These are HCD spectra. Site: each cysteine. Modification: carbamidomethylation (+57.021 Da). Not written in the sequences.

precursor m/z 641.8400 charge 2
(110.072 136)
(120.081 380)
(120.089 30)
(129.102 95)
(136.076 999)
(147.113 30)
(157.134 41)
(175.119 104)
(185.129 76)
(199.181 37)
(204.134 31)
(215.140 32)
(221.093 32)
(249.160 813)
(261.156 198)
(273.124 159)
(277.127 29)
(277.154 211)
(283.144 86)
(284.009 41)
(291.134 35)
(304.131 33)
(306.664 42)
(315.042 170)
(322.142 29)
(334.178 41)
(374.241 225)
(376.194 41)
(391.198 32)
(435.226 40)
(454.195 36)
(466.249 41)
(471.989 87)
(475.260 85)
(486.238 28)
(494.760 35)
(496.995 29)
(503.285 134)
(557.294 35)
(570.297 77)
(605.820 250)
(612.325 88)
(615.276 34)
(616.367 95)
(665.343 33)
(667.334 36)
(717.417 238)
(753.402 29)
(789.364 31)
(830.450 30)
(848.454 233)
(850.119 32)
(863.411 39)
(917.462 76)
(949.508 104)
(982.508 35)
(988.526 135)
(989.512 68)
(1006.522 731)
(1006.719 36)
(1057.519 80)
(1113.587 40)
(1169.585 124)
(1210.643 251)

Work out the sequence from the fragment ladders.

Precursor record: m/z 641.8400 | charge 2+ | neutral mass 1281.665 Da.

For the y series, read from the C-terminus and start from water plus a proton (19.018):
y1 147.113: +128.095 = K
y2 204.134: +57.021 = G
y3 261.156: +57.022 = G
y4 374.241: +113.085 = L/I
y5 503.285: +129.044 = E
y6 616.367: +113.082 = L/I
y7 717.417: +101.050 = T
y8 848.454: +131.037 = M
y9 949.508: +101.054 = T
y10 1006.522: +57.014 = G
y11 1169.585: +163.063 = Y
From the final y ion to the full peptide (MH+): 113.09 = L/I

Take a proton (1.007) as the start and read the b series from the N-terminus:
b2 277.154: +276.147 = possibly L/I + Y
b3 334.178: +57.024 = G
b4 435.226: +101.048 = T

The matching sequence is LYGTMTLELGGK, which has a calculated mass of 1281.664 Da. The steps do not tell L from I, so the letters chosen there are not shown by the ladders.

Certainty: very high
Peak identities:
| m/z | ion |
|---|---|
| 147.113 | y1+ |
| 204.134 | y2+ |
| 261.156 | y3+ |
| 374.241 | y4+ |
| 503.285 | y5+ |
| 616.367 | y6+ |
| 717.417 | y7+ |
| 848.454 | y8+ |
| 949.508 | y9+ |
| 475.260 | y9++ |
| 1006.522 | y10+ |
| 1169.585 | y11+ |
| 277.154 | b2+ |
| 334.178 | b3+ |
| 435.226 | b4+ |
| 129.102 | y1-H2O+ |
| 830.450 | y8-H2O+ |
| 466.249 | y9-H2O++ |
| 988.526 | y10-H2O+ |
| 989.512 | y10-NH3+ |
| 494.760 | y10-H2O++ |
| 249.160 | a2+ |
| 215.140 | int. TL |
| 221.093 | int. YG |
| 304.131 | int. YGT-H2O |
| 322.142 | int. YGT |
| 136.076 | imm Y |